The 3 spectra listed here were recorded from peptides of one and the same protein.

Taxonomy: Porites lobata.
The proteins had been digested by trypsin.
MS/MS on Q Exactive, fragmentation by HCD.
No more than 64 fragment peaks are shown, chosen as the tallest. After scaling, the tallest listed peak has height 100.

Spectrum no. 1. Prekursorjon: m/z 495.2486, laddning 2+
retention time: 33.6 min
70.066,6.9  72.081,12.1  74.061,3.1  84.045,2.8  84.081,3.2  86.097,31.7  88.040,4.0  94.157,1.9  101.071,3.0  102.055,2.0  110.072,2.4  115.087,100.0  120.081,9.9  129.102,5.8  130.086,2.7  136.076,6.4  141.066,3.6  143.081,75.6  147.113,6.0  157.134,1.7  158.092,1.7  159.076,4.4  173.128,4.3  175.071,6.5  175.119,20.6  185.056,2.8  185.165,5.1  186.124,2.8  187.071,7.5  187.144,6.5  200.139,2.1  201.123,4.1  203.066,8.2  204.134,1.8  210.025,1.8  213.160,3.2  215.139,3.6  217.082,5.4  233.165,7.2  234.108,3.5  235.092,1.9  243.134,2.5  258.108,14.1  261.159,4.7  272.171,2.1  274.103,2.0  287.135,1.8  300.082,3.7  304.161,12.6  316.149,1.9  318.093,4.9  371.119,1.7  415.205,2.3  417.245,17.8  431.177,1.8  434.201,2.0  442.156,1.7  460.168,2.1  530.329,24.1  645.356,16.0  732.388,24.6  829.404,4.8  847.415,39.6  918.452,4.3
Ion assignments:
175.119  y1 +R
304.161  y2 +E
417.245  y3 +I
530.329  y4 +L
645.356  y5 +D
732.388  y6 +S
847.415  y7 +D
918.452  y8 +A
143.081  b2 +AA
258.108  b3 +D
460.168  b5 +SD
158.092  y1-NH3
287.135  y2-NH3
829.404  y7-H2O
415.205  y7-H2O++
442.156  b5-H2O
115.087  a2
159.076  AD-CO internal
175.071  DS-CO internal
185.056  DS-H2O internal
187.071  AD internal
203.066  DS internal
215.139  IE-CO internal
243.134  IE internal
274.103  ADS internal
300.082  DSD-H2O internal
316.149  SDL internal
318.093  DSD internal
431.177  DSDL internal
84.045  E-H2O immonium
86.097  L/I immonium
88.040  D immonium
102.055  E immonium
Candidates, best first:
1) AADSDLIER | 0.99

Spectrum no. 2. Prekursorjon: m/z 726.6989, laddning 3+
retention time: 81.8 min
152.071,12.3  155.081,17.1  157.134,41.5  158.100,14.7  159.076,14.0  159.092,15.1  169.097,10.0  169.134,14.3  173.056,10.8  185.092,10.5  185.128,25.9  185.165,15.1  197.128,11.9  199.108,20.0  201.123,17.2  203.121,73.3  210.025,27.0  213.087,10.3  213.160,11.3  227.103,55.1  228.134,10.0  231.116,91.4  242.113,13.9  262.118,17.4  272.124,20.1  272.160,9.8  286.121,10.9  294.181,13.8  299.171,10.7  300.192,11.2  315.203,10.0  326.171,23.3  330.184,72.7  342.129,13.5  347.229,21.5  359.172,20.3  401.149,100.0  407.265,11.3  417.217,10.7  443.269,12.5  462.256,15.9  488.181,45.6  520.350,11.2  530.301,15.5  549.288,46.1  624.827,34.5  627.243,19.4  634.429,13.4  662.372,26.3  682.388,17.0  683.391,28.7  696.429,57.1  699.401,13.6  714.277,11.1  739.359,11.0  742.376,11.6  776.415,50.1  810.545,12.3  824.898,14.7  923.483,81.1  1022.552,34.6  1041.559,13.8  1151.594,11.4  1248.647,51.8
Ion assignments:
347.229  y3 +SLK
462.256  y4 +D
549.288  y5 +S
662.372  y6 +L
776.415  y7 +N
923.483  y8 +F
1022.552  y9 +V
1151.594  y10 +E
1248.647  y11 +P
624.827  y11++
824.898  y15++
231.116  b2 +MV
330.184  b3 +V
443.269  b4 +I
530.301  b5 +S
203.121  a2
155.081  PG internal
185.092  SP internal
185.165  VI-CO internal
199.108  PE-CO internal
201.123  IS internal
213.087  DP internal
213.160  VI internal
227.103  PE internal
228.134  NL internal
242.113  SPG internal
262.118  FN internal
286.121  PGM internal
300.192  VIS internal
326.171  PEV internal
342.129  DPE internal
401.149  PGMD internal
627.243  PGMDPE internal
Candidates, best first:
1) MVVISPGMDPEVFNLSDSLK | 0.99

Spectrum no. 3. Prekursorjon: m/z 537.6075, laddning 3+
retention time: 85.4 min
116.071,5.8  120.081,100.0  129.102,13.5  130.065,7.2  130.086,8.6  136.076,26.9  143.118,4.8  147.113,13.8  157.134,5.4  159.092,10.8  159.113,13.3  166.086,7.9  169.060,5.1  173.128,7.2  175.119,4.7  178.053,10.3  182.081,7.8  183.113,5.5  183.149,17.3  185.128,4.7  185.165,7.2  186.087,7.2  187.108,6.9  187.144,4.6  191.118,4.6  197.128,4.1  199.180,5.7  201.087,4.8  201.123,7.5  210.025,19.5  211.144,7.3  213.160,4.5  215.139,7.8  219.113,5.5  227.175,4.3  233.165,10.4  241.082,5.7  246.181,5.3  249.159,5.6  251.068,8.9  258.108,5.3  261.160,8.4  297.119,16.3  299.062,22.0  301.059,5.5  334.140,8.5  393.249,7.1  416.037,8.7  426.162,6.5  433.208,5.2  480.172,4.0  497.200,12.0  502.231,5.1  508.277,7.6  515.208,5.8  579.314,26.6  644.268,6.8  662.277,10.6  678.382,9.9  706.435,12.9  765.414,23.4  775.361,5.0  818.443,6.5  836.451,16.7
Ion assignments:
147.113  y1 +K
246.181  y2 +V
393.249  y3 +F
197.128  y3++
508.277  y4 +D
579.314  y5 +A
678.382  y6 +V
765.414  y7 +S
836.451  y8 +A
515.208  b5
662.277  b6 +F
775.361  b7 +L
129.102  y1-H2O
130.086  y1-NH3
818.443  y8-H2O
169.060  b2-H2O
297.119  b3-H2O
426.162  b4-H2O
497.200  b5-H2O
644.268  b6-H2O
157.134  LA-CO internal
159.113  SV-CO internal
185.128  LA internal
186.087  GQ internal
187.108  SV internal
191.118  AF-CO internal
201.087  EA internal
219.113  AF internal
233.165  FL-CO internal
258.108  QE internal
261.160  FL internal
334.140  ADF internal
433.208  VADF internal
120.081  F immonium
Candidates, best first:
1) EGQEAFLASVADFVK | 0.99

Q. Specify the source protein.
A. Glycosyl transferase family 1 domain-containing protein (PLOB_00045706, A0ABN8N6B5).

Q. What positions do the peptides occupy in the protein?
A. MVVISPGMDPEVFNLSDSLK (210-229), EGQEAFLASVADFVK (230-244), AADSDLIER (284-292).

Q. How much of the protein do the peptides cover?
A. Residue count: 44 covered of 530 total (8%).